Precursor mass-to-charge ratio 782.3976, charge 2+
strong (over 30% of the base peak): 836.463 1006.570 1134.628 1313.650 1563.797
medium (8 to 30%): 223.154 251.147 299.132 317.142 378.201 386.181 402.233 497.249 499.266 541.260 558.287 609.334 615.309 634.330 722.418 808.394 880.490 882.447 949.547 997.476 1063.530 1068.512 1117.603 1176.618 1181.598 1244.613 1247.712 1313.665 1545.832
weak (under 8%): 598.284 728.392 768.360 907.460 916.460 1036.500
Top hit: HIPSFTIDFVEMK - 45%
Neutral mass: 1562.781 Da
Labelled peaks: 223.15 a2 | 251.15 b2 | 768.36 y6 | 1313.65 y11 | 1563.80 precursor

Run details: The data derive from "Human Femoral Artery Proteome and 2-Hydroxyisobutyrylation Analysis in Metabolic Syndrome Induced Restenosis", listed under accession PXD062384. Species: Homo sapiens. Digest: trypsin. Analysis was carried out on timsTOF Pro. Multiply charged fragments may be listed at their singly charged m/z, since the data were charge-deconvoluted.